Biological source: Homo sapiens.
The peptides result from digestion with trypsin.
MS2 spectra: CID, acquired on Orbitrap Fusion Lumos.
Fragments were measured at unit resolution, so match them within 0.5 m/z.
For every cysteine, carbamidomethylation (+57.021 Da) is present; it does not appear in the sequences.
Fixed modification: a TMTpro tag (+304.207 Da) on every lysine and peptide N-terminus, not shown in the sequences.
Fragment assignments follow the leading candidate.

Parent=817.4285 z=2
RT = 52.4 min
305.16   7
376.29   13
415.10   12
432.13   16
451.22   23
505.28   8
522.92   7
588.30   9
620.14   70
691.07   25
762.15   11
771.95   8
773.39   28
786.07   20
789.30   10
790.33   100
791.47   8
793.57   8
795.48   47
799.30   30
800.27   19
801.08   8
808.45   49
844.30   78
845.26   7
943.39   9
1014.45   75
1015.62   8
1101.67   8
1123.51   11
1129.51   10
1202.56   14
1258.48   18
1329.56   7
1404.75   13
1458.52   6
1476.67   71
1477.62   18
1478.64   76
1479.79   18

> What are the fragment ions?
{"432.13": "y3", "844.30": "y7", "943.39": "y8", "1014.45": "y9", "1129.51": "y10", "1258.48": "y11", "376.29": "b1", "505.28": "b2", "620.14": "b3", "691.07": "b4", "790.33": "b5", "1101.67": "b8", "1202.56": "b9", "415.10": "y3-NH3", "808.45": "p-H2O²⁺", "791.47": "b5 13C", "845.26": "y7 13C", "1015.62": "y9 13C"}

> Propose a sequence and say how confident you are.
AEDAVPTLTPCR
Probability: 0.99

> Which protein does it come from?
Cytochrome b-c1 complex subunit 1, mitochondrial (UQCRC1, P31930), residues 258 to 269.

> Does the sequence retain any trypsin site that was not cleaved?
Count: 0.

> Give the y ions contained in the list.
y3, y7, y8, y9, y10 and y11.